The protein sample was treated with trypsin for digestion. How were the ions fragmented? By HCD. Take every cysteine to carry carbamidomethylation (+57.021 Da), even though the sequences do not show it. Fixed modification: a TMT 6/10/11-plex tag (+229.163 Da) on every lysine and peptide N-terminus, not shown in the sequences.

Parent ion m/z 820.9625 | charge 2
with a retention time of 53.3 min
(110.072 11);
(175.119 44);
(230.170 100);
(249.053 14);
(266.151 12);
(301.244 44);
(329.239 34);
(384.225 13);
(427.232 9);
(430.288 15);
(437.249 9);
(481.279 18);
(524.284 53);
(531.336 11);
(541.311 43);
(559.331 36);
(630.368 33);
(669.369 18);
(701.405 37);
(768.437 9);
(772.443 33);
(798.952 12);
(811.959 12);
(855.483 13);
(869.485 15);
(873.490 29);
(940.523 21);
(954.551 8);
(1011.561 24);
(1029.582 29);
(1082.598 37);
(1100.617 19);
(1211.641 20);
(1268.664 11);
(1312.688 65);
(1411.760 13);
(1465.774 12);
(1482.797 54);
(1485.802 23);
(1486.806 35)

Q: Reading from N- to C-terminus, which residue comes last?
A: Arginine (R)

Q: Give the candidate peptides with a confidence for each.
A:
  VTEAAATVGAPPATR (firm)

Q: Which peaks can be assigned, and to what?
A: 175.12 y1 +R; 541.31 y5; 669.37 y7 +GA; 768.44 y8 +V; 869.49 y9 +T; 940.52 y10 +A; 1011.56 y11 +A; 1082.60 y12 +A; 1211.64 y13 +E; 1312.69 y14 +T; 329.24 b1 +V; 430.29 b2 +T; 559.33 b3 +E; 630.37 b4 +A; 701.41 b5 +A; 772.44 b6 +A; 873.49 b7 +T; 1029.58 b9 +VG; 1100.62 b10 +A; 427.23 y4-NH3; 524.28 y5-NH3; 855.48 b7-H2O; 954.55 b8-H2O; 301.24 a1; 531.34 a3; 811.96 parent-H2O 2+; 266.15 internal-APP; 230.17 whole tag

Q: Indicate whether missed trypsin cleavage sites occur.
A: Count: 0.